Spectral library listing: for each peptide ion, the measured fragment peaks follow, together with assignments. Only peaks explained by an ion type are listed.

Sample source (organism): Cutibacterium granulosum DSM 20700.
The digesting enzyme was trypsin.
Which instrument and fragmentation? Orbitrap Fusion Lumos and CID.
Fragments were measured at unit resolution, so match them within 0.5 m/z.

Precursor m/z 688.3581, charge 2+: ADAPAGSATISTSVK
560.0(100%) "y12 2+";
679.2(78%) "parent-H2O 2+";
855.4(34%) "b10";
521.4(28%) "y5";
434.3(23%) "y4";
950.5(17%) "y10";
806.5(17%) "y8";
1118.8(14%) "y12";
893.6(12%) "y9";
426.4(12%) "b5";
856.4(10%) "b10 isotope";
1119.7(10%) "y12 isotope";
807.6(9%) "y8 isotope";
634.5(9%) "y6";
570.2(8%) "b7";
483.2(7%) "b6";
894.5(7%) "y9 isotope"
Estimated probability: 0.99

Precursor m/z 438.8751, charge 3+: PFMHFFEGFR
508.3(100%) "y4";
655.3(85%) "y5";
379.2(71%) "y3";
513.2(68%) "b4";
609.4(45%) "y9 2+";
660.3(39%) "b5";
536.0(36%) "y8 2+";
404.4(34%) "b6 2+";
401.9(32%) "y6 2+";
217.0(29%) "a2";
802.5(22%) "y6";
157.0(21%) "y1-H2O";
245.1(21%) "b2";
485.2(19%) "a4";
514.2(18%) "b4 isotope";
656.3(17%) "y5 isotope";
509.3(16%) "y4 isotope";
175.1(13%) "y1";
470.6(13%) "y7 2+";
330.9(12%) "b5 2+";
468.9(10%) "b7 2+";
380.3(9%) "y3 isotope";
803.4(7%) "y6 isotope";
376.2(6%) "b3"
Estimated probability: 0.99